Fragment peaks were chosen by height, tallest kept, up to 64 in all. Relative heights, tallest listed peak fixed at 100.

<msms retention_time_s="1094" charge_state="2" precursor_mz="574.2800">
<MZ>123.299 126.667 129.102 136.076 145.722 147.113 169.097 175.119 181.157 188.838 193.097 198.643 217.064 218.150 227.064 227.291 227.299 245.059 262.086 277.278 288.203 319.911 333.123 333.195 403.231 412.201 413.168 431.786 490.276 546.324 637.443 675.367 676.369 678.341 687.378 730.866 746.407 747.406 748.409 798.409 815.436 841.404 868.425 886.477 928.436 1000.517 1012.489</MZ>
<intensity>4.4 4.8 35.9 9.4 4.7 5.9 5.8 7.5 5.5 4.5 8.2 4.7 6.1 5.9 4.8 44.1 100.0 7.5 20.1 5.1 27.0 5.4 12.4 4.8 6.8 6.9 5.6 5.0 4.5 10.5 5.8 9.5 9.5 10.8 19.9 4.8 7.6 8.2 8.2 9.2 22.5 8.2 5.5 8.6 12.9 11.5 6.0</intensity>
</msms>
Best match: M[Oxidation]NAQGNLDLR
Conf.: near certain, 99%
Competing matches: none found
Mods: oxidation on M1 | Formula: C45H78N16O17S | Mass error: +0.3 ppm | Explained intensity: 28% | Cleavages seen: 7 of 9 | Protein: Supervillin (SVIL, O95425) | Observed mass: 1146.545 Da | Stretches of unproven order: G5-L7
Fragment ions:
- 175.119: y1
- 245.059: b2-NH3
- 262.086: b2
- 288.203: y2
- 333.123: b3
- 403.231: y3
- 687.378: y6
- 798.409: y7-NH3
- 815.436: y7
- 886.477: y8
- 1000.517: y9

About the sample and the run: The sample under study is from Homo sapiens. Proteins were subjected to digestion with trypsin. Instrument = Orbitrap Exploris 480; fragmentation = HCD.